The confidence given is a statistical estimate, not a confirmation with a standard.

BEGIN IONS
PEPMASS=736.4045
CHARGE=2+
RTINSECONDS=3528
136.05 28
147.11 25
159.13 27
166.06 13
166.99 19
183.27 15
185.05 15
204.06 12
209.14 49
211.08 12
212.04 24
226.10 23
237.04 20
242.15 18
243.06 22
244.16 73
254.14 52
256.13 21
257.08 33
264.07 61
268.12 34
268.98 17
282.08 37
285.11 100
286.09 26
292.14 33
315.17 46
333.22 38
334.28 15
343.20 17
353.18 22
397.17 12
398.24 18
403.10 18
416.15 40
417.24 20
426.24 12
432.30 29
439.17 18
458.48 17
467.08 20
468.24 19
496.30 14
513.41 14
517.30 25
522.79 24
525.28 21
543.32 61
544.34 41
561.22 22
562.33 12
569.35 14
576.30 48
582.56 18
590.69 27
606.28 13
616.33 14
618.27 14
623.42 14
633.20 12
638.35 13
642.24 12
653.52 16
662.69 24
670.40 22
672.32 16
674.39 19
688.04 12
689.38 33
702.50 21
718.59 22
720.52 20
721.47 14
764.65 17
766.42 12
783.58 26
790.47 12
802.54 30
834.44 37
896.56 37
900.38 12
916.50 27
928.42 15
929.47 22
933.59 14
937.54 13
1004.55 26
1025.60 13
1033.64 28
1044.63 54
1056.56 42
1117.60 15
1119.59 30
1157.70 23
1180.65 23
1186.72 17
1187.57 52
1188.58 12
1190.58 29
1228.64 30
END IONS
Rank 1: [+57.0215]-AYFHLLNQIAPK
Estimated probability: 80%
Close rivals: anything else [20%]
Observed mass: 1470.794 Da
Peak labels:
- immonium Y, 136.05
- y(1)+, 147.11
- y(2)+, 244.16
- a(2)+, 264.07
- b(2)+, 292.14
- y(3)+, 315.17
- b(3)+, 439.17
- y(9)++, 517.30
- b(4)+, 576.30
- y(6)+, 670.40
- b(5)+, 689.38
- y(7)-NH3+, 766.42
- y(7)+, 783.58
- y(8)+, 896.56
- b(7)+, 916.50
- y(9)+, 1033.64
- b(8)+, 1044.63
- b(9)+, 1157.70
- y(10)+, 1180.65
- b(10)+, 1228.64

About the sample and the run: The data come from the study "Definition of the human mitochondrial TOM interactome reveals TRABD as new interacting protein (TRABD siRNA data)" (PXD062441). Source species: Homo sapiens. Conditions of this sample: strain: HEK293 Flp-In T-REx; material: whole cell lysate; medium: SILAC DMEM high glucose with 10% dialyzed FBS; time: 72 h after siRNA transfection; silac mix: TRABD siRNA versus non-targeting siRNA. The digesting enzyme was trypsin. Setup: Orbitrap Ascend, HCD. The fragment scans are low resolution (about ±0.5 m/z).